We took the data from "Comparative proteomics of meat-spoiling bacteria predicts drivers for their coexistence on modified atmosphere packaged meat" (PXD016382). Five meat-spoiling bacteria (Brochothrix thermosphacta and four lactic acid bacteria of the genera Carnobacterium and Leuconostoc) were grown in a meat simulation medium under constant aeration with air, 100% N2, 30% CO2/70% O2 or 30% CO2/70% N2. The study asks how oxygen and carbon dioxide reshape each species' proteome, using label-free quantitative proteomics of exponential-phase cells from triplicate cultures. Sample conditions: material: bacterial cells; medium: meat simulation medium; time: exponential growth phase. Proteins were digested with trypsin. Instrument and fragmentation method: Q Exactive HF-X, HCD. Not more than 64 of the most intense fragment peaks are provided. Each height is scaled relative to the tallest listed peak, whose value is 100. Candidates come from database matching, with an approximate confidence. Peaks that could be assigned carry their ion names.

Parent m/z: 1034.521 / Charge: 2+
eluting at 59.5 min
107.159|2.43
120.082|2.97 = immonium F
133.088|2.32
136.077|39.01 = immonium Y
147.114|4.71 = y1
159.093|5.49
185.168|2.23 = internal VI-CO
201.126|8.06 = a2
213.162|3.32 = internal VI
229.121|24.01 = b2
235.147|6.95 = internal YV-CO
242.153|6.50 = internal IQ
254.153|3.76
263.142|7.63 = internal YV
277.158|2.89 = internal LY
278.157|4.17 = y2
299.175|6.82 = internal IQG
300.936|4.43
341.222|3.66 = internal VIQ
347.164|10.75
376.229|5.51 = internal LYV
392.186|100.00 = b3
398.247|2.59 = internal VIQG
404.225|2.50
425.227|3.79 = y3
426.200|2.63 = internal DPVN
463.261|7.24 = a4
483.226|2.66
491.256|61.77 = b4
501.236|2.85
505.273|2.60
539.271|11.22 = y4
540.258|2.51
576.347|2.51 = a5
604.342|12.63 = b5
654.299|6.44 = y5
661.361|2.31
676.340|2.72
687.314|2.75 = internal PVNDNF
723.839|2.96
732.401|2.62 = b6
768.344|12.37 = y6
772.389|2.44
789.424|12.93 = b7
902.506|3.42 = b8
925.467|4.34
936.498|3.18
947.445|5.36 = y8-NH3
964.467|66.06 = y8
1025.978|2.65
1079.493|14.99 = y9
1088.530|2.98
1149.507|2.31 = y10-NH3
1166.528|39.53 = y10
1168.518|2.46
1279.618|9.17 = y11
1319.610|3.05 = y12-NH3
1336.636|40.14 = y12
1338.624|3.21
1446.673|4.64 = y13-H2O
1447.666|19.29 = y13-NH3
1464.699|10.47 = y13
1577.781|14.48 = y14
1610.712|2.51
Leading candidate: DLYVIQGISDPVNDNFMK 99%
Formula: C92H142N22O30S
Calculated mass: 2066.9983 Da
Matched intensity: 89%
Backbone bonds with an ion: 15 of 17
Measured neutral mass: 2067.027 Da
Order not fixed by the main ion series: D1-L2, P11-V12